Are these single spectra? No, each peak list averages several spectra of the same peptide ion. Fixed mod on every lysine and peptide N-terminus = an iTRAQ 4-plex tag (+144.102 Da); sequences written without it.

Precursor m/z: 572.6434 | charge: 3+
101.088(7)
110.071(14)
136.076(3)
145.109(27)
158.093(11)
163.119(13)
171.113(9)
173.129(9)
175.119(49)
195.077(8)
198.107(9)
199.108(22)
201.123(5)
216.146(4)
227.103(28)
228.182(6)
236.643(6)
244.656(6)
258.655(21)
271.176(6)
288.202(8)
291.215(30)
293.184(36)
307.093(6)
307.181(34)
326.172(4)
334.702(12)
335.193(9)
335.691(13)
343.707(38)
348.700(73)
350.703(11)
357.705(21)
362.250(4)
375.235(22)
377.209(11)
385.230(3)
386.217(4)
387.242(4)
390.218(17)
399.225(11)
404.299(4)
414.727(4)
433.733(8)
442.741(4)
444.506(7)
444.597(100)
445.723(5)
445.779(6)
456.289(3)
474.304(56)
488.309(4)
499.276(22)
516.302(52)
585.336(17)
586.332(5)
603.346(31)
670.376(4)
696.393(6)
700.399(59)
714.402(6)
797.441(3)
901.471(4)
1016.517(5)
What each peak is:
mz,ion
348.70,b5-18(2+)
700.40,y6
474.30,y4
516.30,b3
175.12,y1
307.18,b4(2+)
603.35,y5
227.10,int PE
145.11,cleaved tag
375.24,y3
199.11,int PT
499.28,b3-17
258.66,b3(2+)
357.71,b5(2+)
585.34,y5-18
350.70,y6(2+)
399.23,b6-18(2+)
158.09,y1-17
173.13,int SI-28
171.11,int PT-28
288.20,y2
271.18,y2-17
696.39,b5-18
714.40,b5
586.33,y5-18 iso1
1016.52,b8
201.12,int SI
326.17,int PEV
442.74,b7-18(2+)
488.31,a3
901.47,y8
797.44,b6-18
385.23,b2-17
456.29,y4-18
Possible peptides:
  RTNPTTSNPEVSIR [99%]
Mods: only the fixed ones | Formula: C68[13C]3H122N23[15N]O25 | Calculated monoisotopic mass: 1714.9084 Da | Backbone bonds with an ion: 10 of 13 | From protein: ATP synthase subunit beta, chloroplastic (atpB, P19366) | Species: Arabidopsis thaliana | Stretches of unproven order: R1-N3, S7-N8

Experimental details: In terms of species, the sample is from Arabidopsis thaliana. The technique used to fragment the peptides was HCD.